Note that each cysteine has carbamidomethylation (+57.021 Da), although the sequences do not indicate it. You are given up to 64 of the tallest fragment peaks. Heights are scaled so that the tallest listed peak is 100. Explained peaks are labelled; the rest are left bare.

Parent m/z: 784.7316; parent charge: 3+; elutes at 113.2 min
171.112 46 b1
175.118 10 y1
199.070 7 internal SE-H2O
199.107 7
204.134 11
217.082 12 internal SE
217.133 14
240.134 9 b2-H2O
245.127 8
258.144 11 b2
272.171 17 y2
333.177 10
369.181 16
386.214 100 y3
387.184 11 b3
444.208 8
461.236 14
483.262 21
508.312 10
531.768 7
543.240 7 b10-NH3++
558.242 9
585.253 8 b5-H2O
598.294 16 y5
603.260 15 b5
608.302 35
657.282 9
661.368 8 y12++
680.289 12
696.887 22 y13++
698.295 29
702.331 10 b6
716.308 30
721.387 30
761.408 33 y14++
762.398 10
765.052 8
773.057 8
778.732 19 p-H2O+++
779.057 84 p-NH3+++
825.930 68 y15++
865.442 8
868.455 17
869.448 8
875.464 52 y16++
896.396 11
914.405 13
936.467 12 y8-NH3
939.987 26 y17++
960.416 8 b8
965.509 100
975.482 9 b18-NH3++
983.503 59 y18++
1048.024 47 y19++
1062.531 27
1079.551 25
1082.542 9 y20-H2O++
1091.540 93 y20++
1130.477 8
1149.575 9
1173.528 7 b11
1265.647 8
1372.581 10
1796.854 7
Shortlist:
1. (+42.01)-KSESEVEEAAAIIAQRPDNPR (prob. 85%)
PTMs: acetylation on the N-terminus
Calculated monoisotopic mass: 2351.1717 Da
Error: +0.5 ppm
Share of listed intensity explained: 60%
Backbone bonds with an ion: 14 of 20
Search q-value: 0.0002
Order not shown by the fragments: I12-R16, P17-D18

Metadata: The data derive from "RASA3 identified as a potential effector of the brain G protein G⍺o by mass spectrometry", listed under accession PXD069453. In terms of species, the sample is from Mus musculus. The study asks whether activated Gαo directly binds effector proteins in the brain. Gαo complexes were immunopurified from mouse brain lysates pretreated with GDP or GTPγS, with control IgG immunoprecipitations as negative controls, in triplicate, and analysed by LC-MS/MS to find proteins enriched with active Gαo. The sample: material: whole brain lysate immunoprecipitate; treatment: control IgG IP; extract: gel plug in-gel tryptic digest. Enzyme used for proteolysis: trypsin. Note that the instrument was Q Exactive Plus.